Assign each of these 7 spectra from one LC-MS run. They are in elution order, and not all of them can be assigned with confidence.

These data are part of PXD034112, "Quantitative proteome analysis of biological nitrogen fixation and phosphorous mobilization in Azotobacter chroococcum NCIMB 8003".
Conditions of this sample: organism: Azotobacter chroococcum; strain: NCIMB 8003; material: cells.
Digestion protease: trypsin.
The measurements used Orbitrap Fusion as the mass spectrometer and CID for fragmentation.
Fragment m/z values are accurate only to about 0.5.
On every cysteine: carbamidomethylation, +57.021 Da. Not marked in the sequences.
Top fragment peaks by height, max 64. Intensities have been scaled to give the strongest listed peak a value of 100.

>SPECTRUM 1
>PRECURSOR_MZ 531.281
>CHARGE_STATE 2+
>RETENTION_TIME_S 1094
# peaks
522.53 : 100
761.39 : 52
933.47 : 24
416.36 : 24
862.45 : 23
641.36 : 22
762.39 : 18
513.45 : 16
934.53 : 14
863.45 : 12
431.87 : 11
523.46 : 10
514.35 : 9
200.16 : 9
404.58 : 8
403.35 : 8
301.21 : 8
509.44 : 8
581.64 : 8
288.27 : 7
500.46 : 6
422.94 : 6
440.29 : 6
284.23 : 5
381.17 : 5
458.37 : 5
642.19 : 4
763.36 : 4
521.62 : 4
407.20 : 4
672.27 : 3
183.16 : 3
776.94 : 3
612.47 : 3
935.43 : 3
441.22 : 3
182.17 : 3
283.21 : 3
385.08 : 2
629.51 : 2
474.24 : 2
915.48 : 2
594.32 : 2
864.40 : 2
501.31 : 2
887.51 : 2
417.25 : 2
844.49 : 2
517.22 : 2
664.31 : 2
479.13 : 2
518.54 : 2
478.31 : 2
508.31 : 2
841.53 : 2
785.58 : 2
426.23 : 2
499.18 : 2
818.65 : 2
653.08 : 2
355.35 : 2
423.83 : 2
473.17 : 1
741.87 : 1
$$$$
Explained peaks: {"b2-18": 182.17, "b2-17": 183.16, "b2": 200.16, "b3-18": 283.21, "b3-17": 284.23, "b3": 301.21, "y3": 407.20, "y7^2+": 431.87, "b5-18": 509.44, "parent-18^2+": 522.53, "y6": 761.39, "y6 isotope": 762.39, "y7": 862.45, "y7 isotope": 863.45, "b8": 887.51, "y8-18": 915.48, "y8": 933.47, "y8 isotope": 934.53}
Best hit: KATPEQMTR (good, 95%)
Chemical formula: C43H76N14O15S

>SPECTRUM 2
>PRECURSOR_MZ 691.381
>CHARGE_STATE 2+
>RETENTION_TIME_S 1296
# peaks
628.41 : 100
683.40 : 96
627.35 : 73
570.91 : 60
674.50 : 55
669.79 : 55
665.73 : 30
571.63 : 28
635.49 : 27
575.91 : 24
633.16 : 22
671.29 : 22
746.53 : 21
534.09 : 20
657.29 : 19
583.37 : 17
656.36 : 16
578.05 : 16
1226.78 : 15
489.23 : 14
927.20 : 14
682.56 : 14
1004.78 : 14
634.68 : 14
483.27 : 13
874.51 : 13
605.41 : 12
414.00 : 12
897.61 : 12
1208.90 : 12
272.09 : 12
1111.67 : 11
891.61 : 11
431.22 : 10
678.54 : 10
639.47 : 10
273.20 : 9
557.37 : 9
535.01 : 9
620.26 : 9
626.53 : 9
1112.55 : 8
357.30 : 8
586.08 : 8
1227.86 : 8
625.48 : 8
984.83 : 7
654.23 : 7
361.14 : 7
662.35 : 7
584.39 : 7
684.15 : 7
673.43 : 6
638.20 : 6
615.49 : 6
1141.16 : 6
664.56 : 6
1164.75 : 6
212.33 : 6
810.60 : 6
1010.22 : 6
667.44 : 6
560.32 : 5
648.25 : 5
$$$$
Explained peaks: {"b3-18": 361.14, "y4": 534.09, "y4 isotope": 535.01, "y9^2+": 570.91, "y5": 633.16, "y10^2+": 634.68, "parent-18^2+": 682.56, "y6": 746.53, "y7": 874.51}
Best hit: LKHEQIVCAQR (good, 85%); none of these (speculative, 15%)
Chemical formula: C58H100N20O17S

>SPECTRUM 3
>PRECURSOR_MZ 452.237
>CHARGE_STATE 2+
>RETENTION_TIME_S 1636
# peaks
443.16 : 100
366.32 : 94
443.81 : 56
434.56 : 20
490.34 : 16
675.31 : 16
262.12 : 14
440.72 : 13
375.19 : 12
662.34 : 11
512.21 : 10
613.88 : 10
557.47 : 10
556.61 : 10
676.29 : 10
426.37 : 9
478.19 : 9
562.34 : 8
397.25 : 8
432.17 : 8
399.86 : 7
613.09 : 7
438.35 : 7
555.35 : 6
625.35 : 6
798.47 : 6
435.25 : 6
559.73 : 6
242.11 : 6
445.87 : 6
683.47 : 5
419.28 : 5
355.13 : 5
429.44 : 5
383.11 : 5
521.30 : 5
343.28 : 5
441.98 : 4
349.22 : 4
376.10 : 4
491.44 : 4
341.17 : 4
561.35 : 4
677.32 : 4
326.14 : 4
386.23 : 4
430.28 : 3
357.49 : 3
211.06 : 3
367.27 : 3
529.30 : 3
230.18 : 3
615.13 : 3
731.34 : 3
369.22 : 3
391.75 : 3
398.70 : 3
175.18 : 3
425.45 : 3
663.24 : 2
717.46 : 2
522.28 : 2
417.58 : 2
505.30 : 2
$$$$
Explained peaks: {"y1": 175.18, "b2-17": 211.06, "y2": 262.12, "b3-17": 326.14, "b3": 343.28, "y3": 375.19, "y3 isotope": 376.10, "parent-18^2+": 443.16, "y4": 490.34, "y4 isotope": 491.44, "b5-17": 512.21, "b5": 529.30, "y5": 561.35, "b6-17": 625.35}
Best hit: QVDADLSR (good, 95%)
Chemical formula: C36H62N12O15

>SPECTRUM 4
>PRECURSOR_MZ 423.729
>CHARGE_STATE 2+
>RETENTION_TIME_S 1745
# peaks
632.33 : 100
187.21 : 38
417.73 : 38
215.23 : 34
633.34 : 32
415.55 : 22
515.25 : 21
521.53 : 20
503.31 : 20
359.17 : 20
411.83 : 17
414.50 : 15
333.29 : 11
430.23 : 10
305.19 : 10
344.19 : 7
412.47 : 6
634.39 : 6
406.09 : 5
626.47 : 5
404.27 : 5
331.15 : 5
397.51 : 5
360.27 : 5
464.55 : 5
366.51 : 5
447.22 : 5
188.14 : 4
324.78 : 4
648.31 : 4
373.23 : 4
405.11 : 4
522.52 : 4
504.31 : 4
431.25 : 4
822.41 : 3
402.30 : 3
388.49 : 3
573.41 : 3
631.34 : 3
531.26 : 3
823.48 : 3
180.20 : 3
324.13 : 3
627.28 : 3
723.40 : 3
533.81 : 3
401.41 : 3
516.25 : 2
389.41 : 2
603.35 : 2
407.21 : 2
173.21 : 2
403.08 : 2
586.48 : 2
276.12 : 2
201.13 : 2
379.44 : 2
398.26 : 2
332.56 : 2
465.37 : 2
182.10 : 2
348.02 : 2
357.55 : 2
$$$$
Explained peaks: {"a2": 187.21, "b2": 215.23, "b3": 344.19, "y3": 404.27, "y4": 503.31, "y4 isotope": 504.31, "b5": 603.35, "y5": 632.33, "y5 isotope": 633.34}
Best hit: TLEVCPK (fair, 65%); none of these (speculative, 35%)

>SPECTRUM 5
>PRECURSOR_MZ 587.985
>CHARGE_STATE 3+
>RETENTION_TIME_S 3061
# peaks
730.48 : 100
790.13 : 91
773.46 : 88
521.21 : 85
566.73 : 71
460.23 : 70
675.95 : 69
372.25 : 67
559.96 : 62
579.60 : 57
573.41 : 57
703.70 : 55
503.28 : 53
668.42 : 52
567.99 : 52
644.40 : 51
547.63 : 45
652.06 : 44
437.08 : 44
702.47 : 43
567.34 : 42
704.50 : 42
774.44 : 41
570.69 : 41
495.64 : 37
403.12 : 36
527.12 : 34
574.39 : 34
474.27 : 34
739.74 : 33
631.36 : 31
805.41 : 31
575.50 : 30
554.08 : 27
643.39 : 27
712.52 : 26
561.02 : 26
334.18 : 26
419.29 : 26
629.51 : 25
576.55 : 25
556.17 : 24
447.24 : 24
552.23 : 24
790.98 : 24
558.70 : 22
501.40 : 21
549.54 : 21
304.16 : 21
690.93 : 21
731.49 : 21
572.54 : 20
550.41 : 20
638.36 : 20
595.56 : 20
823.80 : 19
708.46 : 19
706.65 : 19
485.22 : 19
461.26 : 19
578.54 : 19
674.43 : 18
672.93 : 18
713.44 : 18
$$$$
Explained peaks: nothing assigned
Best hit: unassigned

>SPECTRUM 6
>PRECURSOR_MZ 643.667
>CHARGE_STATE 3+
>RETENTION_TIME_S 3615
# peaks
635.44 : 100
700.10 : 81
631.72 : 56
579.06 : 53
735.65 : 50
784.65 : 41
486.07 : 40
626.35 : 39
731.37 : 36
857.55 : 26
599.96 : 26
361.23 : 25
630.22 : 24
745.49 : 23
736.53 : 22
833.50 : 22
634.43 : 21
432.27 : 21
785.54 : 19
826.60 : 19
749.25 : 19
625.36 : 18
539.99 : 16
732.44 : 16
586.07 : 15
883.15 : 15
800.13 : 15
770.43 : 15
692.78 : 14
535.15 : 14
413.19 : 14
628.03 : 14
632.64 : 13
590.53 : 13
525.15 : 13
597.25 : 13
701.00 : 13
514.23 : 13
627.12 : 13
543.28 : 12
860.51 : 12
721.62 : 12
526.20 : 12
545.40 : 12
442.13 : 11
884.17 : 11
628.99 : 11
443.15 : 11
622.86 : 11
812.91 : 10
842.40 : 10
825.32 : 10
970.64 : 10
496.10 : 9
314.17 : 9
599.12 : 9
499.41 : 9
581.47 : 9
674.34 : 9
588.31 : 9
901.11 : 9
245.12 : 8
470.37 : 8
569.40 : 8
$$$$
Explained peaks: {"b4-18": 442.13, "y4": 470.37, "y8^2+": 486.07, "y10^2+": 579.06, "y11^2+": 635.44, "y12^2+": 700.10, "y13^2+": 735.65, "y14^2+": 800.13, "y7": 833.50, "y15^2+": 857.55, "b8": 860.51, "y16^2+": 901.11, "y8": 970.64}
Best hit: QSDEAELSVHDTFPILK (firm, 99%)
Chemical formula: C85H133N21O30

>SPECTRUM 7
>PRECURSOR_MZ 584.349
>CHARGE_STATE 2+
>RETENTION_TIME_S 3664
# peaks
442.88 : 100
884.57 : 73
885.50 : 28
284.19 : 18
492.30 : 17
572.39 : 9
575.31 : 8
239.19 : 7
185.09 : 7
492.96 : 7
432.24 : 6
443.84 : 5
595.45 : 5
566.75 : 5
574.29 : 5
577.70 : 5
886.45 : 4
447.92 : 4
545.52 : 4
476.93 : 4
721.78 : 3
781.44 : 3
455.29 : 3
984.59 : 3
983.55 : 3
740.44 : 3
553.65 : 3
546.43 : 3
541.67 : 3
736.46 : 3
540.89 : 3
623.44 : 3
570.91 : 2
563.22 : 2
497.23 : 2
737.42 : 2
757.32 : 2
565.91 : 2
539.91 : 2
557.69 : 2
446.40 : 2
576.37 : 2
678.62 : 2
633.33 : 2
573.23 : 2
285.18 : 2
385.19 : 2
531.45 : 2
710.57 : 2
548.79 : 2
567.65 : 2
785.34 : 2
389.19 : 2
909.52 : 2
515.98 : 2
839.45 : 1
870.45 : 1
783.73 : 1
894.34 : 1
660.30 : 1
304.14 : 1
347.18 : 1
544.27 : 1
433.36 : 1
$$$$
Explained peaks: {"b2": 185.09, "b3": 284.19, "y2": 304.14, "y3": 432.24, "y3 isotope": 433.36, "y7^2+": 442.88, "b5-18 or y8^2+": 492.30, "parent-18^2+": 575.31, "b6": 623.44, "b7": 736.46, "y7": 884.57, "y7 isotope": 885.50, "y8": 983.55}
Best hit: ALVPELLQER (good, 90%)
Chemical formula: C52H90N14O16